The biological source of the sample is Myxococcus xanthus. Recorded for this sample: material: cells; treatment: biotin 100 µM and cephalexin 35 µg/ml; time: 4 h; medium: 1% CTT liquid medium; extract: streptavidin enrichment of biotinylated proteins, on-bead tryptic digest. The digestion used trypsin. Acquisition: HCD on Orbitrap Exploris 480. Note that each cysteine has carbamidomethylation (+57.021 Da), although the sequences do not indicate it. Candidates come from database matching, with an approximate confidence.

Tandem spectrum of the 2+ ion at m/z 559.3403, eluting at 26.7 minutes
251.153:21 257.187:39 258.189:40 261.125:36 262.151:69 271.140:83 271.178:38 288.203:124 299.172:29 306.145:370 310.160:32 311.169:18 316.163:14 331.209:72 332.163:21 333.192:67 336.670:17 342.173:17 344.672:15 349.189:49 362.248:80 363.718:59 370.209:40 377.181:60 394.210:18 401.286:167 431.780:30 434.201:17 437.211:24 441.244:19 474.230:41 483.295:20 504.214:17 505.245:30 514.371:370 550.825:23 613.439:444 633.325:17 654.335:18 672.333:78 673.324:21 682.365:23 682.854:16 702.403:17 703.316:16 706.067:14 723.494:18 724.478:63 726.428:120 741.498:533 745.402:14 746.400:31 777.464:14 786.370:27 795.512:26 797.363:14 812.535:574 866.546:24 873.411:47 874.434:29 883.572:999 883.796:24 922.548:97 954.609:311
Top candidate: YAAAQVLLLR 0.99
PTMs: none
Calculated mass: 1116.6655 Da
Mass error: +0.5 ppm
Bonds covered: 8 of 9
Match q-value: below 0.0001
Precursor neutral mass: 1116.666 Da
Order not fixed by the main ion series: L9-R10
Fragment matches:
251.153 21 unknown
257.187 39 unknown
258.189 40 unknown
261.125 36 unknown
262.151 69 unknown
271.140 83 internal AAQ
271.178 38 y2-NH3
288.203 124 y2
299.172 29 internal AQV
306.145 370 b3
310.160 32 unknown
311.169 18 unknown
316.163 14 unknown
331.209 72 unknown
332.163 21 unknown
333.192 67 unknown
336.670 17 unknown
342.173 17 unknown
344.672 15 unknown
349.189 49 a4
362.248 80 unknown
363.718 59 unknown
370.209 40 internal AAQV
377.181 60 b4
394.210 18 unknown
401.286 167 y3
431.780 30 unknown
434.201 17 unknown
437.211 24 unknown
441.244 19 unknown
474.230 41 unknown
483.295 20 unknown
504.214 17 unknown
505.245 30 b5
514.371 370 y4
550.825 23 p-NH3++
613.439 444 y5
633.325 17 unknown
654.335 18 unknown
672.333 78 unknown
673.324 21 unknown
682.365 23 unknown
682.854 16 unknown
702.403 17 unknown
703.316 16 unknown
706.067 14 unknown
723.494 18 unknown
724.478 63 y6-NH3
726.428 120 unknown
741.498 533 y6
745.402 14 unknown
746.400 31 unknown
777.464 14 unknown
786.370 27 unknown
795.512 26 y7-NH3
797.363 14 unknown
812.535 574 y7
866.546 24 y8-NH3
873.411 47 unknown
874.434 29 unknown
883.572 999 y8
883.796 24 unknown
922.548 97 unknown
954.609 311 y9